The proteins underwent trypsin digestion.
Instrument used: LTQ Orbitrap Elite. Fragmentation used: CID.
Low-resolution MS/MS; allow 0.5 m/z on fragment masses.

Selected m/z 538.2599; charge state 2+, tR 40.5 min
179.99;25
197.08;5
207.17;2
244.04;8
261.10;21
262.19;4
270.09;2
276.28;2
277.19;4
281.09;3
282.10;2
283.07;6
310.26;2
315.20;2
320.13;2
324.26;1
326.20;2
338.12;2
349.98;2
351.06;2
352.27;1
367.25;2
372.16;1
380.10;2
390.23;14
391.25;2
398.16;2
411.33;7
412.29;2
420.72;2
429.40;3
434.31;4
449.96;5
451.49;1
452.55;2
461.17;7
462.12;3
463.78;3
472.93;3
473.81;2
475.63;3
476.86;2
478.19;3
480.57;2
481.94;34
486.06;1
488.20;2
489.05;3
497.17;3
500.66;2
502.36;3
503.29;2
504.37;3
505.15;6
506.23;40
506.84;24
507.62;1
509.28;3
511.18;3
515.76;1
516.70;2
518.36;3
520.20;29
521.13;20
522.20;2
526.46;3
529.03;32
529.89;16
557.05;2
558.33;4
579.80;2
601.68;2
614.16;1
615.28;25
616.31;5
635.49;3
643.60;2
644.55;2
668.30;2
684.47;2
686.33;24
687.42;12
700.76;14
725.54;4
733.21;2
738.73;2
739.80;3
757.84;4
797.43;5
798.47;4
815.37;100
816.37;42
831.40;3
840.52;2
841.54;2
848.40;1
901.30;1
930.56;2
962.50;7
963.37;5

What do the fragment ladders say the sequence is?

The precursor at m/z 538.2599 with charge 2+ has a neutral mass of 1074.505 Da.

y series (read from the C-terminus; start 19.018, water plus a proton):
y2 310.26: +291.24 = possibly K/Q + Y
y3 411.33: +101.07 = T
y4 558.33: +147.00 = F
y5 615.28: +56.95 = G
y6 686.33: +71.05 = A
y7 815.37: +129.04 = E
y8 962.50: +147.13 = possibly F, or M(+15.99)
MH+ exceeds the last y ion by 113.01, corresponding to L/I

The b series is read from the N-terminus and starts from a proton (1.007):
b2 261.10: +260.09 = possibly E + M, or F + L/I, or L/I + M(+15.99), or P + Y
b3 390.23: +129.13 = E
b4 461.17: +70.94 = A

Putting the steps together: L(147.13 Da)EAGFT(291.24 Da). This is not a full sequence. L = Leu or Ile.

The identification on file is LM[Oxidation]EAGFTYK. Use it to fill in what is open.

M[Oxidation] accounts for the 147.13 gap (calc. 147.035).
YK accounts for the 291.24 gap (calc. 291.158).
Calculated mass 1074.506 Da; observed 1074.505 Da.

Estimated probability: 99%
What each peak is:
b(2)-NH3: 244.04
b(2): 261.10
y(2): 310.26
b(3): 390.23
b(3) 13C: 391.25
y(3): 411.33
y(3) 13C: 412.29
b(4): 461.17
y(8)++: 481.94
parent-H2O++: 529.03
y(4): 558.33
y(5): 615.28
y(5) 13C: 616.31
y(6): 686.33
y(6) 13C: 687.42
y(7)-H2O: 797.43
y(7): 815.37
y(7) 13C: 816.37
y(8): 962.50